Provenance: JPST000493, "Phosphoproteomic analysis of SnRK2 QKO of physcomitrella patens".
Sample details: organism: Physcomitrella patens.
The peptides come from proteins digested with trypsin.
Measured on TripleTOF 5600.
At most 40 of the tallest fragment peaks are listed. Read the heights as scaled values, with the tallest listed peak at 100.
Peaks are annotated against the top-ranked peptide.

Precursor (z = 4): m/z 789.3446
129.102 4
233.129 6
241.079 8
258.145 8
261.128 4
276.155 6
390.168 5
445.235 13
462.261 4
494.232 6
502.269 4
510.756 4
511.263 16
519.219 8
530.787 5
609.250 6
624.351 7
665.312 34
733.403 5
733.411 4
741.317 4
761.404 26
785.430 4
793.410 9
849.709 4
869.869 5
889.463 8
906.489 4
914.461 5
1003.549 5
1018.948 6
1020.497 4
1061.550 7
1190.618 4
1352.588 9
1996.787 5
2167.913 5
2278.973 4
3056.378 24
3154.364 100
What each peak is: 276.155 is y2; 665.312 is y5; 793.410 is y6; 906.489 is y7; 1003.549 is y8; 502.269 is y8++; 530.787 is y9++; 1018.948 is y17++; 2167.913 is y18; 609.250 is b5; 494.232 is b8++; 129.102 is y1-H2O; 258.145 is y2-H2O; 2278.973 is y19-NH3; 511.263 is b5-H3PO4; 624.351 is b6-H3PO4; 761.404 is b7-H3PO4; 889.463 is b8-H3PO4; 445.235 is b8-H3PO4++; 1020.497 is b9-H3PO4; 510.756 is b9-H3PO4++; 1352.588 is b12-H3PO4; 741.317 is b13-H3PO4++; 869.869 is b15-H3PO4++; 1996.787 is b17-H3PO4; 3154.364 is parent; 390.168 is PYE internal
Putative IDs: {"IGS(ph)RDLHQMC(cam)GDEQEEEGPLKPYEEK": "very high"}
PTMs: phosphorylation on S3 and carbamidomethylation on C10 | Molecular formula: C128H201N36O51PS2 | Error: +2.3 ppm | Explained intensity: 78% | Bond coverage: 9 of 25 | Precursor neutral mass: 3153.349 Da